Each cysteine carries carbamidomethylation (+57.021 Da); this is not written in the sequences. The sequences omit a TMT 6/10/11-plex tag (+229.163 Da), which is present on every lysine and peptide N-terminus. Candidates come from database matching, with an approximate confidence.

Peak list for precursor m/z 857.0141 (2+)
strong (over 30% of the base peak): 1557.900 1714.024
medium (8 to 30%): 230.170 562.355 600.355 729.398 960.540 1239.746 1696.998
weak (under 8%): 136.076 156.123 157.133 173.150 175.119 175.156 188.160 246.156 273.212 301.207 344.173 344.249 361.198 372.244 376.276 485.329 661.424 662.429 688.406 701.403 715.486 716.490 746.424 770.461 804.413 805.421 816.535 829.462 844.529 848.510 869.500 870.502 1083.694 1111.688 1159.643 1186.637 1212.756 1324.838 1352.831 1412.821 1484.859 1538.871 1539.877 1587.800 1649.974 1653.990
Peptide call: AGKEPGLQIWR
Confidence: confident, 99%
Monoisotopic mass: 1712.0139 Da | Bonds covered: 7 of 10
Fragment ions:
mz,ion
175.12,y1
361.20,y2
869.50,y7
1412.82,y10
301.21,b1
715.49,b3
844.53,b4
1111.69,b7
1239.75,b8
1352.83,b9
344.17,y2-17
273.21,a1
816.54,a4
1083.69,a7
1324.84,a9
230.17,intact tag

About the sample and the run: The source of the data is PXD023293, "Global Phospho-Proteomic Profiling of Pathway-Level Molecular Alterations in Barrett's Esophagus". The biological material was derived from Homo sapiens. Protease for the digest: trypsin. Analysis was carried out on Q Exactive HF-X. Note that fragments of known charge are reported as if singly charged.